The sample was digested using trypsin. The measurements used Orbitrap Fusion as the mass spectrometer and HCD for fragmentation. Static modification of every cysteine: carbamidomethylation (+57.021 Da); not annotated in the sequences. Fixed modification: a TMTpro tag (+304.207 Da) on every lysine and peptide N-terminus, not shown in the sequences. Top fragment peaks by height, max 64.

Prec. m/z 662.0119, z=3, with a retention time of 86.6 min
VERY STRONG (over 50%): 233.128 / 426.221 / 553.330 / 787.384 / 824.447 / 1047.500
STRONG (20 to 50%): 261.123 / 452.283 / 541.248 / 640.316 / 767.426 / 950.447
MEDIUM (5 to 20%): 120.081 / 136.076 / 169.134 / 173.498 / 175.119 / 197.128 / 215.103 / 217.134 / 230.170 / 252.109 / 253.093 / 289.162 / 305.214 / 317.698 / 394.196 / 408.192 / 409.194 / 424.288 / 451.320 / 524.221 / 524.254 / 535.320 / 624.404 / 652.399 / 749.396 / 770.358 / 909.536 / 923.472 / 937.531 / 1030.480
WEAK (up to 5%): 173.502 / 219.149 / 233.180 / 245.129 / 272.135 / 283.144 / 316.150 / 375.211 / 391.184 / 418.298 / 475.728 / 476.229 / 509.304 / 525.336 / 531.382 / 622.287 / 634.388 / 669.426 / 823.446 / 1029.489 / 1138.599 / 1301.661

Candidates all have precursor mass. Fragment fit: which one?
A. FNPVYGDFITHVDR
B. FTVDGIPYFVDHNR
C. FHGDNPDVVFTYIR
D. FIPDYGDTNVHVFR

The answer is B, FTVDGIPYFVDHNR. Matched b and y ions stand at 2 for A, 17 for B, 2 for C and 2 for D.

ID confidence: 99%
Fragment annotation: 175.119 is y1, 289.162 is y2, 426.221 is y3, 541.248 is y4, 640.316 is y5, 787.384 is y6, 394.196 is y6 2+, 950.447 is y7, 475.728 is y7 2+, 1047.500 is y8, 524.254 is y8 2+, 452.283 is b1, 553.330 is b2, 652.399 is b3, 767.426 is b4, 824.447 is b5, 937.531 is b6, 272.135 is y2-NH3, 409.194 is y3-NH3, 524.221 is y4-NH3, 770.358 is y6-NH3, 1029.489 is y8-H2O, 1030.480 is y8-NH3, 535.320 is b2-H2O, 634.388 is b3-H2O, 424.288 is a1, 525.336 is a2, 624.404 is a3, 909.536 is a6, 215.103 is internal-VD, 233.128 is internal-PY-CO, 252.109 is internal-HN, 253.093 is internal-DH, 261.123 is internal-PY, 316.150 is internal-TVD, 408.192 is internal-PYF, 622.287 is internal-PYFVD, 120.081 is Imm-F, 136.076 is Imm-Y, 305.214 is cleaved tag, 476.229 is y7 2+ M+1